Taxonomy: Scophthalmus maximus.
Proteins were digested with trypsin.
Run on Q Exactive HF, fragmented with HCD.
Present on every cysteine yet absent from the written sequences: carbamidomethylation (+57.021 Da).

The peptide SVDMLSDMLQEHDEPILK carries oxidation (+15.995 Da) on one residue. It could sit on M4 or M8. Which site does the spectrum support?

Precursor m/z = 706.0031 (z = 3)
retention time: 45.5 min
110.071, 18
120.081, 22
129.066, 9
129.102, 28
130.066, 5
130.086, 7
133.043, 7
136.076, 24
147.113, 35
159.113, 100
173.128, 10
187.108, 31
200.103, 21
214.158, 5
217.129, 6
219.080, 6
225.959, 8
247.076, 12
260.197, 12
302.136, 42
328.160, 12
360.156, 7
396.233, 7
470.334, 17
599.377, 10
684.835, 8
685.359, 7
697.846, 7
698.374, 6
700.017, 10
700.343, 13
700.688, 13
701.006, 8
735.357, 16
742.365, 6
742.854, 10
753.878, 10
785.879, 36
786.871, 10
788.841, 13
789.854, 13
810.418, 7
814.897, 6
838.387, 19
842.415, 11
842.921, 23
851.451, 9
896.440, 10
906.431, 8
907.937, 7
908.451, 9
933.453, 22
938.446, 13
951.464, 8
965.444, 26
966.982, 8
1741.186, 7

site: M8 | peptide: SVDMLSDM[+15.9949]LQEHDEPILK. The observation of y11^2+ at 684.835, y13^2+ at 785.879 and y14^2+ at 842.415 is consistent with M8 and inconsistent with M4.

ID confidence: 99%
Matched peaks: Imm-H at 110.07 | y1-H2O at 129.10 | y1-NH3 at 130.09 | y1 at 147.11 | a2 at 159.11 | b2 at 187.11 | DM-CO internal at 219.08 | DM internal at 247.08 | y2 at 260.20 | b3 at 302.14 | y4 at 470.33 | y5 at 599.38 | y11^2+ at 684.84 | y12^2+ at 742.37 | y13-CH4SO^2+ at 753.88 | y13^2+ at 785.88 | y14-CH4SO^2+ at 810.42 | y14^2+ at 842.42 | y14^2+ M+1 at 842.92 | y7 at 851.45 | y15^2+ at 907.94 | y16-CH4SO^2+ at 933.45 | y16^2+ at 965.44